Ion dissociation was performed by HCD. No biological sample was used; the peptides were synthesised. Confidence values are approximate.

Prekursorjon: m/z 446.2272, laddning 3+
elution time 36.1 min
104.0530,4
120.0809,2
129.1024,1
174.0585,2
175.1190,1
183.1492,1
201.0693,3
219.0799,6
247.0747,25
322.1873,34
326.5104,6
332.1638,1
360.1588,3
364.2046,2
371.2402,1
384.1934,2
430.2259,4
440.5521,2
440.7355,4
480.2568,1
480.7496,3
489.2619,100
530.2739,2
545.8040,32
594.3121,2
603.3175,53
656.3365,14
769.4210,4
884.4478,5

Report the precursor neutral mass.
First m/z − 1.00728, then × 3: 1335.660 Da.

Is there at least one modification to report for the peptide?
No, there is none to report.

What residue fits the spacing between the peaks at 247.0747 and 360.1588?
Difference 113.0841, in line with leucine or isoleucine (L/I) (residue mass 113.0841).

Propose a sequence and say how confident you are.
MDIPISSRDFR
Est. probability: 99%

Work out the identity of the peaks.
104.0530,imm(M)
120.0809,imm(F)
175.1190,y1
219.0799,a2
247.0747,b2
322.1873,y2
326.5104,y8+++
332.1638,a3
360.1588,b3
364.2046,y9+++
384.1934,y6++
440.5521,prec-NH3+++
440.7355,y7++
480.2568,y8-H2O++
480.7496,y8-NH3++
489.2619,y8++
545.8040,y9++
594.3121,y10-H2O++
603.3175,y10++
656.3365,int PISSRD